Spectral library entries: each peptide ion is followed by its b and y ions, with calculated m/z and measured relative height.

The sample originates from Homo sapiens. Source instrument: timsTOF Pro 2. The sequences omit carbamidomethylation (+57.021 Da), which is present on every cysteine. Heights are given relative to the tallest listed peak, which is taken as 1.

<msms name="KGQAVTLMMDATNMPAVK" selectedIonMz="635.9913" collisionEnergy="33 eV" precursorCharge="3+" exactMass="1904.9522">
<mz_values>273.16 314.18 317.22 349.71 380.70 385.22 414.27 415.23 484.29 538.27 539.26 545.31 573.79 585.34 624.31 659.35 698.42 746.85 760.40 829.46 831.44 880.43 946.47 960.50 1075.53 1077.51 1146.56 1208.55 1492.70</mz_values>
<intensity_values>0.073 0.113 0.220 0.111 0.130 0.094 0.184 0.241 0.635 0.122 0.130 0.138 0.063 0.108 0.190 0.539 1.000 0.186 0.370 0.587 0.494 0.104 0.226 0.102 0.096 0.163 0.057 0.033 0.084</intensity_values>
<assignment>"y5++" "b3" "y3" "b7++" "y7++" "b4" "y4" "b8++" "b5" "b10++" "y10++" "y5" "b11++" "b6" "b12++" "y6" "b7" "b14++" "y7" "b8" "y8" "b17++" "y9" "b9" "b10" "y10" "b11" "y11" "b14"</assignment>
</msms>

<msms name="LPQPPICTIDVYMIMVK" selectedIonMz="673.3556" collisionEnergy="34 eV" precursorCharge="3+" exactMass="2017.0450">
<mz_values>339.20 377.22 392.71 436.26 490.31 533.31 621.35 646.39 784.41 806.42 840.43 883.48 907.47 998.50 1020.55 1111.59 1135.58 1212.64 1234.65 1397.71 1528.75</mz_values>
<intensity_values>0.451 0.354 0.537 0.207 0.317 0.482 1.000 0.671 0.500 0.854 0.512 0.402 0.872 0.415 0.402 0.073 0.372 0.287 0.226 0.262 0.207</intensity_values>
<assignment>"b3" "y3" "y6++" "b4" "y4" "b5" "y5" "b6" "y6" "b7" "y14++" "y7" "b8" "y8" "b9" "y9" "b10" "y10" "b11" "b12" "b13"</assignment>
</msms>

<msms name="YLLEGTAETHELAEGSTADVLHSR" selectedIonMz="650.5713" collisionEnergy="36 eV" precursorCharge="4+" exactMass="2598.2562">
<mz_values>277.15 306.18 363.70 390.24 399.21 399.22 449.74 512.29 519.28 521.77 586.29 611.36 678.35 726.39 742.87 797.43 811.40 861.92 877.43 898.47 926.45 961.96 978.48 985.51 1012.49 1041.00 1042.53 1105.52 1162.06 1171.57 1242.61 1355.69</mz_values>
<intensity_values>0.848 0.375 0.306 0.458 0.721 0.192 0.136 1.000 0.331 0.248 0.316 0.489 0.412 0.449 0.353 0.520 0.381 0.263 0.186 0.387 0.177 0.235 0.350 0.306 0.139 0.279 0.313 0.294 0.322 0.180 0.146 0.108</intensity_values>
<assignment>"b2" "y5++" "y6++" "b3" "y3" "y7++" "y8++" "y4" "b4" "y10++" "y11++" "y5" "y13++" "y6" "y14++" "y7" "y15++" "y16++" "b8" "y8" "y17++" "y18++" "b9" "y9" "y19++" "y20++" "y10" "y21++" "y22++" "y11" "y12" "y13"</assignment>
</msms>

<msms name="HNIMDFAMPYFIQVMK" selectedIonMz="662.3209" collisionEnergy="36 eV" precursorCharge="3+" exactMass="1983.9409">
<mz_values>248.62 252.11 278.15 365.19 377.22 379.67 415.19 464.75 496.23 505.28 513.28 529.23 578.80 611.26 618.36 758.33 765.43 829.37 928.50 960.41 1025.55 1156.59 1220.52</mz_values>
<intensity_values>0.102 0.194 0.066 0.183 0.101 0.079 0.135 0.086 0.135 0.082 0.340 0.105 0.083 0.348 0.265 0.518 0.448 1.000 0.239 0.067 0.771 0.089 0.058</intensity_values>
<assignment>"b4++" "b2" "y2" "b3" "y3" "b6++" "b7++" "y7++" "b4" "y4" "y8++" "b9++" "y9++" "b5" "y5" "b6" "y6" "b7" "y7" "b8" "y8" "y9" "b10"</assignment>
</msms>

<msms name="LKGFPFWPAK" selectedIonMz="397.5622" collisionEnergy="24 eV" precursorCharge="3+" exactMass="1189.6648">
<mz_values>315.20 446.28 501.28 543.33 648.35 690.40</mz_values>
<intensity_values>0.393 0.353 1.000 0.580 0.507 0.687</intensity_values>
<assignment>"y3" "b4" "y4" "b5" "y5" "b6"</assignment>
</msms>

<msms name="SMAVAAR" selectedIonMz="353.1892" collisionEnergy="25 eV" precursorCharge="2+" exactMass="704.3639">
<mz_values>175.12 219.08 290.12 317.19 416.26 487.30 618.34</mz_values>
<intensity_values>0.070 0.695 0.680 0.781 0.594 1.000 0.625</intensity_values>
<assignment>"y1" "b2" "b3" "y3" "y4" "y5" "y6"</assignment>
</msms>

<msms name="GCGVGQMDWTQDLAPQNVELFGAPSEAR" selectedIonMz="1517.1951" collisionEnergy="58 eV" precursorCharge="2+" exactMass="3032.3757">
<mz_values>375.20 559.28 687.34 805.30 1076.54 1092.42 1175.61 1514.76 1519.63</mz_values>
<intensity_values>1.000 0.991 0.719 0.544 0.360 0.579 0.631 0.728 0.342</intensity_values>
<assignment>"y3" "y5" "y7" "b8" "y10" "b10" "y11" "y14" "b14"</assignment>
</msms>

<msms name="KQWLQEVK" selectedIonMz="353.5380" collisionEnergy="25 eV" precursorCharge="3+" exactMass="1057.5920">
<mz_values>222.12 246.18 375.22 443.24 503.28 556.32 616.37 684.38 802.45 930.50</mz_values>
<intensity_values>0.833 0.329 0.599 1.000 0.341 0.407 0.569 0.335 0.575 0.054</intensity_values>
<assignment>"b3++" "y2" "y3" "b3" "y4" "b4" "y5" "b5" "y6" "y7"</assignment>
</msms>

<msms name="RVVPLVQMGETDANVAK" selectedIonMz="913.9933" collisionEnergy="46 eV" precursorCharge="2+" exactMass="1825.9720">
<mz_values>218.15 317.22 355.25 431.26 502.30 565.38 664.45 718.37 792.51 904.44 1109.61 1325.69 1510.77</mz_values>
<intensity_values>0.568 0.521 1.000 0.373 0.314 0.225 0.781 0.266 0.385 0.521 0.154 0.343 0.213</intensity_values>
<assignment>"y2" "y3" "b3" "y4" "y5" "b5" "b6" "y7" "b7" "y9" "b10" "b12" "b14"</assignment>
</msms>

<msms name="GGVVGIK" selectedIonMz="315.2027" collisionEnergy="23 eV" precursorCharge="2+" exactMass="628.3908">
<mz_values>214.12 260.20 313.19 317.22 370.21 416.29 515.36 572.38</mz_values>
<intensity_values>0.140 0.125 0.153 0.475 0.168 1.000 0.359 0.155</intensity_values>
<assignment>"b3" "y2" "b4" "y3" "b5" "y4" "y5" "y6"</assignment>
</msms>

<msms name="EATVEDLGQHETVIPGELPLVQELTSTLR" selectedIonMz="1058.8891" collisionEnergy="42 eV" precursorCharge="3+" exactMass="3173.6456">
<mz_values>389.25 476.28 530.25 605.27 628.86 655.80 705.33 758.36 761.87 819.46 826.96 943.44 947.52 959.97 1008.50 1046.58 1114.58 1256.72 1299.67 1369.80 1387.73 1444.23 1522.74 1652.92</mz_values>
<intensity_values>0.575 0.912 0.672 0.080 1.000 0.381 0.832 0.407 0.717 0.682 0.858 0.080 0.080 0.903 0.929 0.726 0.929 0.628 0.611 0.292 0.850 0.080 0.248 0.469</intensity_values>
<assignment>"y3" "y4" "b5" "b11++" "y11++" "b12++" "b13++" "b7" "b14++" "y7" "y15++" "b9" "y8" "b18++" "b19++" "y9" "b21++" "y11" "b24++" "y12" "y25++" "b27++" "b14" "y15"</assignment>
</msms>

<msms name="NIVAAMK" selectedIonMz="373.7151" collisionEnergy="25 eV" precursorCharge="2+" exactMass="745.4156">
<mz_values>228.13 278.15 349.19 420.23 519.30 632.38</mz_values>
<intensity_values>0.117 0.165 0.203 0.385 1.000 0.155</intensity_values>
<assignment>"b2" "y2" "y3" "y4" "y5" "y6"</assignment>
</msms>